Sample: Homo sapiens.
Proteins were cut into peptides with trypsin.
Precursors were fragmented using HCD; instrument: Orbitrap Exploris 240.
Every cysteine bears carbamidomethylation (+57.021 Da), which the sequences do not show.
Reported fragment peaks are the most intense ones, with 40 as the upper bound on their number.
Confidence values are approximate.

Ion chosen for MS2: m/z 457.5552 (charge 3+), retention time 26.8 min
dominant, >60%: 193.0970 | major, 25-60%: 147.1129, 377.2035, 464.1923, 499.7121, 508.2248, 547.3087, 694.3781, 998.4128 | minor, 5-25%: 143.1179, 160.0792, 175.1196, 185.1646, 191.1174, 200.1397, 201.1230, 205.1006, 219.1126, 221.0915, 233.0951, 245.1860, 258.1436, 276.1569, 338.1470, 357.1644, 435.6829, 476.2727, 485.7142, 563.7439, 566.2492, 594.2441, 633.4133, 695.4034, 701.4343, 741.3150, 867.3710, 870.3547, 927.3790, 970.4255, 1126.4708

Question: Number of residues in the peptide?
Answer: Residue count: 12.

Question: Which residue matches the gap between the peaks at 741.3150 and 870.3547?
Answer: A gap of 129.0397 fits glutamate (E), residue mass 129.0426.

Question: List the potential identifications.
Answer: MTSHHFEGAQIL
Assignment confidence: 0.99

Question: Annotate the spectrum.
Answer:
y2: 245.1860
b2: 233.0951
b5: 594.2441
b6: 741.3150
b7: 870.3547
b7²⁺: 435.6829
b8: 927.3790
b8²⁺: 464.1923
b9: 998.4128
b9²⁺: 499.7121
b10: 1126.4708
b10²⁺: 563.7439
a2: 205.1006
a5: 566.2492
a9: 970.4255